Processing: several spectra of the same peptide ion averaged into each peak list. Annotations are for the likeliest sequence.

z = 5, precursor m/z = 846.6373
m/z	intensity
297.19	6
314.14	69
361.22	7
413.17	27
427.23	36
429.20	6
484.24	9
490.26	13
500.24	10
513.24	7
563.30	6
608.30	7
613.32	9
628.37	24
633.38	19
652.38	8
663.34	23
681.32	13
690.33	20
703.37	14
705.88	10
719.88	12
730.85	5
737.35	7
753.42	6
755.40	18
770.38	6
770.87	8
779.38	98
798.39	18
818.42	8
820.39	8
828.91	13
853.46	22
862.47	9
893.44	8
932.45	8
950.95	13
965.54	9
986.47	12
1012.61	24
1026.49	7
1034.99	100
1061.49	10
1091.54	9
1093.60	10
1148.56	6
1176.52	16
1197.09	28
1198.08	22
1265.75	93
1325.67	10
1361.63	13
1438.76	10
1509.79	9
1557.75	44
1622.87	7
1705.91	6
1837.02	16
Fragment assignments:
361.22,y3
413.17,internal PADE
429.20,b4
490.26,y4
500.24,b5
608.30,internal PNLPAD
613.32,b6
663.34,b12^2
681.32,y12^2
690.33,y19^3
703.37,y6
719.88,b13^2
730.85,y13^2
755.40,b14^2
770.87,y14-NH3^2
779.38,y14^2
798.39,y22^3
828.91,y15^2
853.46,b16-H2O^2
862.47,b16^2
893.44,y16^2
932.45,y8
950.95,y17^2
986.47,y18^2
1026.49,y19-NH3^2
1034.99,y19^2
1061.49,y9
1091.54,y20^2
1148.56,y21^2
1176.52,y10
1197.09,y22^2
1325.67,b12
1361.63,y12
1438.76,b13
1509.79,b14
1557.75,y14
1622.87,b15
1705.91,b16-H2O
1837.02,b17
ID: AELDALQAEIRDIALTIPNLPADEVPVGKDENDNVEVSR
Match probability: 99%
Mods: none | Chemical formula: C181H298N50O66 | Theoretical neutral mass: 4228.1499 Da | Intensity explained: 64% | Protein: Serine--tRNA ligase (serS, P0A8L1) | Species: Escherichia coli | Residues the ladder does not order: A1-D4, Q7-D12, G28-K29, N32-D33, N34-V35, V37-R39

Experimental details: Sample source (organism): Escherichia coli. Peptides were fragmented with HCD.